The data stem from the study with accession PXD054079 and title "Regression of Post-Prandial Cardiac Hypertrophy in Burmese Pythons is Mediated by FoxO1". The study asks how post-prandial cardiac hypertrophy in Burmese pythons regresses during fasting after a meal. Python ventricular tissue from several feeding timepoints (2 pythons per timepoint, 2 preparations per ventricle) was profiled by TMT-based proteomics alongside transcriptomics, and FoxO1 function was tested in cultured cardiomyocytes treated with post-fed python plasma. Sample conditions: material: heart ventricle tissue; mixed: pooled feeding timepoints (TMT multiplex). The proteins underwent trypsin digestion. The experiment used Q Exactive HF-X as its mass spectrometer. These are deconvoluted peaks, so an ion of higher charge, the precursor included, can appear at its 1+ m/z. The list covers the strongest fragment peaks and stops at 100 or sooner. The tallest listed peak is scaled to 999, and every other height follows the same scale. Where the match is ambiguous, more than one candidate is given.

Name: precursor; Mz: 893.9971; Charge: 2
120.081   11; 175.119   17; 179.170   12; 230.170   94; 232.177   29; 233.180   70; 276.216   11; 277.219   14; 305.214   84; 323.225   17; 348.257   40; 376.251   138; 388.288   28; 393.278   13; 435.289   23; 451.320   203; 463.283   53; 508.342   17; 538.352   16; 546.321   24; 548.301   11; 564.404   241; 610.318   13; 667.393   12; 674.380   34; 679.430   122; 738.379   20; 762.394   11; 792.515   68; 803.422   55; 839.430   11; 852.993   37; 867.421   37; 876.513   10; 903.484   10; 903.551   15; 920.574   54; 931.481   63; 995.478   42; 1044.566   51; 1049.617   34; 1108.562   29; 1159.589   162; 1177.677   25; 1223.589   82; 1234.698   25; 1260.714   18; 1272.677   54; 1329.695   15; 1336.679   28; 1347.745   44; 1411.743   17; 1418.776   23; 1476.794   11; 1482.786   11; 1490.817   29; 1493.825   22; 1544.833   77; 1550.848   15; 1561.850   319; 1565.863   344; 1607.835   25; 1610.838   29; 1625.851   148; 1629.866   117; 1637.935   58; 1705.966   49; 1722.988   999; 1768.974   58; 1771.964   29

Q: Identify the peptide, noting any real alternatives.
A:
1) (tmtpro)-ASM(ox)QEQLDLK(tmtpro) (prob. 99%)

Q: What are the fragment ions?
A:
305.214 → cleaved tag
348.257 → a1
376.251 → b1
435.289 → a2
451.320 → y1
463.283 → b2
546.321 → b3-CH4SO
564.404 → y2
610.318 → b3
674.380 → b4-CH4SO
679.430 → y3
738.379 → b4
792.515 → y4
803.422 → b5-CH4SO
839.430 → a5
867.421 → b5
903.551 → y5-NH3
920.574 → y5
931.481 → b6-CH4SO
995.478 → b6
1044.566 → b7-CH4SO
1049.617 → y6
1108.562 → b7
1159.589 → b8-CH4SO
1177.677 → y7
1223.589 → b8
1260.714 → y8-CH4SO
1272.677 → b9-CH4SO
1336.679 → b9
1347.745 → y9-CH4SO
1411.743 → y9

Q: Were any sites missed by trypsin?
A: No missed sites.